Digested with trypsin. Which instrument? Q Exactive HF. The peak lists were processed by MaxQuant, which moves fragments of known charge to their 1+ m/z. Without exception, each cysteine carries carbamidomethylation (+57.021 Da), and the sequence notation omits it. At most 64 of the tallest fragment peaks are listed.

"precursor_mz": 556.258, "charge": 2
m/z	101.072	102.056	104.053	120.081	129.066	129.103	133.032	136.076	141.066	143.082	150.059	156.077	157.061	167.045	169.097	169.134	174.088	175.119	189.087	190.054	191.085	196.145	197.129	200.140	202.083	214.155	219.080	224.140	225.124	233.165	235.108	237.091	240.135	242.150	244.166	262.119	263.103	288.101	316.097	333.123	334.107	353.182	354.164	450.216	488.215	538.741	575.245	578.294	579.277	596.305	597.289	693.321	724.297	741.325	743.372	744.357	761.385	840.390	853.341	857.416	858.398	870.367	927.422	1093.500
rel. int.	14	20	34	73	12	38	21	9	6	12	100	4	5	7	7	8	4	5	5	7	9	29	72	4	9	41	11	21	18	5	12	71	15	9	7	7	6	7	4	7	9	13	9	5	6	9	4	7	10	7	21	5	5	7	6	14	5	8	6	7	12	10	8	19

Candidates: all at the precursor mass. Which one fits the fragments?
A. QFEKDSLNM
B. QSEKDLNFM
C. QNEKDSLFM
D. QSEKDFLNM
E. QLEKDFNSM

Option E, QLEKDFNSM.

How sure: 0.99
Identified fragments:
150.059  y1
237.091  y2
741.325  y6
870.367  y7
242.150  b2
761.385  b6
219.080  y2-H2O
333.123  y3-H2O
334.107  y3-NH3
724.297  y6-NH3
853.341  y7-NH3
224.140  b2-H2O
225.124  b2-NH3
353.182  b3-H2O
354.164  b3-NH3
596.305  b5-H2O
597.289  b5-NH3
743.372  b6-H2O
744.357  b6-NH3
857.416  b7-H2O
858.398  b7-NH3
101.072  a1
214.155  a2
174.088  NS-CO internal
202.083  NS internal
235.108  DF-CO internal
262.119  FN internal
263.103  DF internal
102.056  Imm-E
104.053  Imm-M
120.081  Imm-F